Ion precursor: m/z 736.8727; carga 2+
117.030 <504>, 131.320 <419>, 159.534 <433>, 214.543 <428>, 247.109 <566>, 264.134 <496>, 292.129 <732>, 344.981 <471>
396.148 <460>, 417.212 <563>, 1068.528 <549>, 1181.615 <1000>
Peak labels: y8 = 1068.528 | y9 = 1181.615 | b2 = 292.129 | a2 = 264.134
Putative peptide: QYLEESEKYRK - 60% or something unlisted - 40%
Measured neutral mass: 1471.731 Da

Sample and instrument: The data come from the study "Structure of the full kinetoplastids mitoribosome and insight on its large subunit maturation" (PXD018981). Species in the dataset: Leishmania tarentolae and Trypanosoma cruzi cruzi. Proteolysis was carried out with trypsin. Instrument used: Q Exactive. Fragmentation used: HCD.